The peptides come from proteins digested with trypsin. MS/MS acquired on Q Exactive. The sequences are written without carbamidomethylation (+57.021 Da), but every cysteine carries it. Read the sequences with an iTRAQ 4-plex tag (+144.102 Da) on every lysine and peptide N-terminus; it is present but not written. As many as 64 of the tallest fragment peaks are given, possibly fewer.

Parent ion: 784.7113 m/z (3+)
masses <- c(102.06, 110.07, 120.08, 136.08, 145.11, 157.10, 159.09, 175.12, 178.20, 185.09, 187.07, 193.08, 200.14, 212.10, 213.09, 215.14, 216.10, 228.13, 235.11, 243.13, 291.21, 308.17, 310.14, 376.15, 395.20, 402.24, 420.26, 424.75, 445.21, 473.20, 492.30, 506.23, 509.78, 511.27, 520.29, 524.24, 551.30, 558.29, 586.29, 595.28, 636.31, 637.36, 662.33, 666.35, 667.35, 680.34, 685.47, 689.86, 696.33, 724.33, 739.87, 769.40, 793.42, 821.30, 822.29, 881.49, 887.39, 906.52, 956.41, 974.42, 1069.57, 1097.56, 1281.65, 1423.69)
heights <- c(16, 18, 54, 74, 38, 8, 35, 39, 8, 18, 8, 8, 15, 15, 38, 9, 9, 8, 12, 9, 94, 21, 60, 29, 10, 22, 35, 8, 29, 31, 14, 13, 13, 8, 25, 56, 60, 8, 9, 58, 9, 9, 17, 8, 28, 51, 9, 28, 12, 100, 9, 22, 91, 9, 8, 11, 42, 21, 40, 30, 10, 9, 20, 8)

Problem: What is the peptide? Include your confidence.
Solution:
#1 YSEAEYSPPDYIIEMEK: 99%

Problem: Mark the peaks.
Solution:
m/z 724.33: b5
m/z 291.21: y1
m/z 793.42: y5
m/z 136.08: imm Y
m/z 551.30: y3
m/z 310.14: PPD internal
m/z 595.28: b4
m/z 524.24: b3
m/z 680.34: y4
m/z 887.39: b6
m/z 956.41: b7-H2O
m/z 145.11: cleaved tag
m/z 213.09: PD internal
m/z 420.26: y2
m/z 473.20: PPDY internal
m/z 974.42: b7
m/z 376.15: PDY internal
m/z 445.21: YSPP internal
m/z 689.86: y10(2+)
m/z 402.24: y2-H2O
m/z 308.17: b1
m/z 1281.65: y9
m/z 185.09: SP internal
m/z 662.33: y4-H2O
m/z 102.06: imm E
m/z 506.23: b3-H2O
m/z 696.33: a5
m/z 1069.57: y7
m/z 395.20: b2
m/z 243.13: IE internal
m/z 215.14: IE-CO internal
m/z 586.29: PPDYI internal
m/z 157.10: SP-CO internal

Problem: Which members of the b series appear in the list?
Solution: b1, b2, b3, b4, b5, b6 and b7.

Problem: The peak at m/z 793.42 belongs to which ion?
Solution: The ion y5 gives the peak at m/z 793.42; it corresponds to the last 5 residues (IEMEK), charge 1+.

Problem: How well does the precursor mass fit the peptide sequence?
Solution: The error is -0.1 ppm relative to the theoretical m/z of 784.7114.